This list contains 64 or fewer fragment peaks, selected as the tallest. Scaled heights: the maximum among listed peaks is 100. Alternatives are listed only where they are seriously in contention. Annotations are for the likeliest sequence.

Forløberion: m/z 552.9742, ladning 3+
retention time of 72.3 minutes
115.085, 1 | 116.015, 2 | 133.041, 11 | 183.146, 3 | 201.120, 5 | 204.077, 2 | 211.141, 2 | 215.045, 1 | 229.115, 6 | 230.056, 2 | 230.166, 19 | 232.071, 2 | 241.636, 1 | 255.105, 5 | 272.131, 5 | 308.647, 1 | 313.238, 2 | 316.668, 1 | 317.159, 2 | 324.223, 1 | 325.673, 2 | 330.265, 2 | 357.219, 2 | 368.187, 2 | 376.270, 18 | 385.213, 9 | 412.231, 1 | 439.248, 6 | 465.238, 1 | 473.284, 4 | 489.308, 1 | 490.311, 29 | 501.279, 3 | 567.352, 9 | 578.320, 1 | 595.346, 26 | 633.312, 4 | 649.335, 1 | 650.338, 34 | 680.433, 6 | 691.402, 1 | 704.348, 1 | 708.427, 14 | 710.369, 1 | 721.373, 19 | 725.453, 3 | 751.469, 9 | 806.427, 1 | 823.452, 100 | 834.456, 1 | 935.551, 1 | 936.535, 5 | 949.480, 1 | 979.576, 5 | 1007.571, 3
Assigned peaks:
  133.041 imm. C(cam)
  183.146 int(LP-CO)
  201.120 int(LD-CO)
  204.077 int(AC(+57.02)-CO)
  211.141 int(LP)
  229.115 int(LD)
  230.166 tag ion
  232.071 int(AC(+57.02))
  241.636 b4++
  255.105 b2-NH3
  272.131 b2
  317.159 y3-NH3++
  324.223 int(LPL)
  325.673 y3++
  357.219 a3
  368.187 b3-NH3
  376.270 y1
  385.213 b3
  412.231 b7++
  439.248 int(PLLD)
  465.238 b4-NH3
  473.284 y2-NH3
  490.311 y2
  567.352 a5
  578.320 b5-NH3
  595.346 b5
  633.312 y3-NH3
  650.338 y3
  680.433 a6
  691.402 b6-NH3
  704.348 y4-NH3
  708.427 b6
  721.373 y4
  806.427 b7-NH3
  823.452 b7
  834.456 y5
  936.535 b8
  949.480 y6
  979.576 a9
  1007.571 b9
ID: DRLPLLDIAC(+57.02)NK(+229.16)
Reliability: firm
Elemental formula: C69[13C]4H126N19[15N]O21S
Calculated monoisotopic mass: 1655.9232 Da
Mass error: -13.5 ppm
Matched intensity: 92%
Protein match: Phytanoyl-CoA hydroxylase-interacting protein (Phyhip, Q8K0S0)
Neutral mass: 1655.901 Da

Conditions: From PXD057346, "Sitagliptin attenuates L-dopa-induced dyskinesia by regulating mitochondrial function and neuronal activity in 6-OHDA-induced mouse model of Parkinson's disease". The material is from Mus musculus. The study tests whether sitagliptin, an antidiabetic drug, reduces L-dopa-induced dyskinesia in a mouse model of Parkinson's disease made by unilateral 6-OHDA lesion. Lesioned mice received L-dopa with vehicle or with sitagliptin for 11 days, and striatal proteomes were compared by TMT 11-plex labelling with high-pH fractionation. Conditions of this sample: run type: fraction series; material: striatum; mixed conditions: vehicle + L-dopa and sitagliptin + L-dopa; fraction: fraction 05. Cleaved with trypsin. Acquired on Orbitrap Exploris 240 with HCD.